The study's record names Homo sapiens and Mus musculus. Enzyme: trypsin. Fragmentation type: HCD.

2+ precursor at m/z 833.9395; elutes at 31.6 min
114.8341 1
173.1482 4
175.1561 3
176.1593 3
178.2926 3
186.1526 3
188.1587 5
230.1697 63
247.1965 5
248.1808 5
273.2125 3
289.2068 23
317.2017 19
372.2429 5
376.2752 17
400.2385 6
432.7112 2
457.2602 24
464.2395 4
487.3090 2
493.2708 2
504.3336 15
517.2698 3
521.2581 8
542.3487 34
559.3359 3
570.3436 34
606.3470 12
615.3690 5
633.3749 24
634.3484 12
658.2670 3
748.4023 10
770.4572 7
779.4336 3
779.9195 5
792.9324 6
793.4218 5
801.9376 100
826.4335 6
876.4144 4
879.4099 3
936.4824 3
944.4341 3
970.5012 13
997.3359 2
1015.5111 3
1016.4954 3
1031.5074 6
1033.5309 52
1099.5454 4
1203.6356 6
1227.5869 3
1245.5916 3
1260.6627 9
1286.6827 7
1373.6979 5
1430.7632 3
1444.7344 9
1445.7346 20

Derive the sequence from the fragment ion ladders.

Neutral mass 1665.864 Da (precursor m/z 833.9395, 2+).

y series, C-terminal residue first, counted from water plus a proton (19.018):
y1 376.2752: +357.2574 = K(+229.16)
y2 504.3336: +128.0584 = Q
y3 633.3749: +129.0413 = E
y4 748.4023: +115.0274 = D
y6 936.4824: +188.0801 = a gap that could be G + M, or S + T
y7 1033.5309: +97.0485 = P
y9 1203.6356: +170.1047 = a gap that could be A + V, or G + L/I
MH+ minus the last y ion: 463.24 = a gap that could be M(+15.99) + S, after taking off the terminal +229.16

b series | from N-terminus | start H+ (1.007):
b1 317.2017: +316.1944 = S with the terminal +229.16
b2 464.2395: +147.0378 = M(+15.99)
b3 521.2581: +57.0186 = G
b4 634.3484: +113.0903 = L/I

Combined: [+229.1629]-SM[+15.9949]GLP[188.0801]DEQK[+229.1629]. These steps give only the mass of each gap. Mass does not tell L from I, so L stands for either.

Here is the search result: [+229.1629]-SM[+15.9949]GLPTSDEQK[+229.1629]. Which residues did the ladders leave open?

The gap of 188.0801 is TS, calculated 188.080.
Total: 1665.865 Da calculated, 1665.864 Da from the precursor.

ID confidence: 0.99
Labelled peaks: y1 376.2752 | y2 504.3336 | y3 633.3749 | y4 748.4023 | y6 936.4824 | y7 1033.5309 | y7^2 517.2698 | y9 1203.6356 | b1 317.2017 | b2 464.2395 | b3 521.2581 | b4 634.3484 | y2-NH3 487.3090 | y3-H2O 615.3690 | y10-CH4SO 1286.6827 | b2-CH4SO 400.2385 | b3-CH4SO 457.2602 | b4-CH4SO 570.3436 | b8-CH4SO 970.5012 | b8-H2O 1016.4954 | b9-CH4SO 1099.5454 | a1 289.2068 | a4 606.3470 | p-CH4SO^2 801.9376 | int. PTSDEQ 658.2670 | tag ion 230.1697